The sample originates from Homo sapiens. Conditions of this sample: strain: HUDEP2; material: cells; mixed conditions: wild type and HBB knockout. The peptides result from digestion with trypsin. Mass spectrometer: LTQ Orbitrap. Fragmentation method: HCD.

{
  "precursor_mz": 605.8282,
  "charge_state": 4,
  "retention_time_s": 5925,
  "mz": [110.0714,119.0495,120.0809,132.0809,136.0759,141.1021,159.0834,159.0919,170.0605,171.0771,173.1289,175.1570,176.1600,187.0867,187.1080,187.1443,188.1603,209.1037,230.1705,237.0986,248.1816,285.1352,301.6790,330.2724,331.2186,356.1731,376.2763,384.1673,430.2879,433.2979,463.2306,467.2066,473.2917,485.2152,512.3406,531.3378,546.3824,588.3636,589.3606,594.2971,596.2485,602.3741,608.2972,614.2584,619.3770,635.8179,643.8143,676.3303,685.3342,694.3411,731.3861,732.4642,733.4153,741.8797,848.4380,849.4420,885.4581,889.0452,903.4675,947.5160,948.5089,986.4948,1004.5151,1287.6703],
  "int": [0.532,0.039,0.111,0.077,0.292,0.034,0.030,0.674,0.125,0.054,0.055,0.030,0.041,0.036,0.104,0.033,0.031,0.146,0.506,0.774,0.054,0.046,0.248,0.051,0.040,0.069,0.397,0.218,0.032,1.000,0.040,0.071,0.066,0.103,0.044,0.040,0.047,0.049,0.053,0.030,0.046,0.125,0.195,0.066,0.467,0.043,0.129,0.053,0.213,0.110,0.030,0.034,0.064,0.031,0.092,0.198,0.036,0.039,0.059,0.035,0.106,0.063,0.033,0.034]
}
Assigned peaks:
110.0714 H immonium
120.0809 F immonium
159.0919 W immonium
209.1037 a2
230.1705 cleaved tag
237.0986 b2
285.1352 int HF
301.6790 y3-NH3(2+)
356.1731 a3
376.2763 y1
384.1673 b3
433.2979 y2
463.2306 b10(3+)
467.2066 b4-H2O
473.2917 int DK(+229.16)
485.2152 b4
596.2485 b5-H2O
608.2972 b8(2+)
614.2584 b5
619.3770 y3
643.8143 b9(2+)
685.3342 b10-H2O(2+)
694.3411 b10(2+)
732.4642 y4
741.8797 b11-H2O(2+)
Leading candidate: (+42.01)-GHFTEEDK(+229.16)ATITSLWGK(+229.16)
Assignment confidence: 99%
Elemental formula: C104[13C]8H172N24[15N]2O33
Calculated monoisotopic mass: 2419.2789 Da
Mass error: +2.0 ppm
Share of listed intensity explained: 72%
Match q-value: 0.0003
Observed mass: 2419.284 Da
Order taken from the database: G1-H2, E6-K8, I11-S13